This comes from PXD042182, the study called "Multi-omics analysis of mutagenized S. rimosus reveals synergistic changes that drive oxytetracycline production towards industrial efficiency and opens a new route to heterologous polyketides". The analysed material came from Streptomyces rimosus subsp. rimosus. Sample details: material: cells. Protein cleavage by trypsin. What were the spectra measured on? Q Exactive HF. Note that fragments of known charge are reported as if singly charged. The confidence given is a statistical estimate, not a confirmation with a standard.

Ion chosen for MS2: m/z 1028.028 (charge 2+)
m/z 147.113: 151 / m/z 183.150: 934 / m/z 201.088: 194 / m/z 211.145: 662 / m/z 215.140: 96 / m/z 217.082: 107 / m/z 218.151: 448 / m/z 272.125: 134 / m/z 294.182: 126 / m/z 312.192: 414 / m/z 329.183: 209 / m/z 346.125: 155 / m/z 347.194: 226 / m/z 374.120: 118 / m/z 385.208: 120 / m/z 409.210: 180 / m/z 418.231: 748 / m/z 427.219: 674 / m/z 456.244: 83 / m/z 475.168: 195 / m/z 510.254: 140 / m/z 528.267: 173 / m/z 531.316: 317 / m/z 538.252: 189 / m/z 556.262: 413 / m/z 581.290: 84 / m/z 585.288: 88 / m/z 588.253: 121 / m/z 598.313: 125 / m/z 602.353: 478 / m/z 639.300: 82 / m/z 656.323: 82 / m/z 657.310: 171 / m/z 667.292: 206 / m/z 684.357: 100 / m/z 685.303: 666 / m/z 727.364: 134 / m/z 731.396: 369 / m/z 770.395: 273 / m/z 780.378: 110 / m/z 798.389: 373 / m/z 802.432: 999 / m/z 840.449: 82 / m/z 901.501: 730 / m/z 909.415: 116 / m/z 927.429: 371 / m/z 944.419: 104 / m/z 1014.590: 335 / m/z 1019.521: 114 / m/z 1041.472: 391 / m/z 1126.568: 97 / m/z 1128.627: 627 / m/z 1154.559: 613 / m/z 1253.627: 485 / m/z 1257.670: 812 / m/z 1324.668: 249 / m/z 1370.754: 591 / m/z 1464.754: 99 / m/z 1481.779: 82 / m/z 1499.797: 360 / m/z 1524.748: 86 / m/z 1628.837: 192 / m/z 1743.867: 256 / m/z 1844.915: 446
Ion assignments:
147.113  y1
218.151  y2
347.194  y3
418.231  y4
531.316  y5
602.353  y6
731.396  y7
802.432  y8
901.501  y9
1014.590  y10
1128.627  y11
1257.670  y12
1370.754  y13
1499.797  y14
1628.837  y15
1743.867  y16
1844.915  y17
211.145  b2
312.192  b3
427.219  b4
556.262  b5
685.303  b6
798.389  b7
927.429  b8
1041.472  b9
1154.559  b10
1253.627  b11
1324.668  b12
1524.748  b14
329.183  y3-H2O
1481.779  y14-H2O
294.182  b3-H2O
409.210  b4-H2O
538.252  b5-H2O
667.292  b6-H2O
780.378  b7-H2O
909.415  b8-H2O
183.150  a2
528.267  a5
657.310  a6
770.395  a7
1126.568  a10
1019.521  precursor-NH3^2+
201.088  internal AE
215.140  internal LT
217.082  internal TD
272.125  internal AEA
346.125  internal TDE
374.120  internal DEE
385.208  internal AEAI
456.244  internal ENLV
475.168  internal TDEE
Call: PLTDEELENLVAEAIAEAK (prob. 0.99)
Theoretical neutral mass: 2054.0419 Da
Share of listed intensity explained: 93%
Bonds covered: 17 of 18
Protein match: Yqey-like protein (SRIMR7_17855, A0ABY3Z136)
Residues: 96-114
Species: Streptomyces rimosus
Measured neutral mass: 2054.041 Da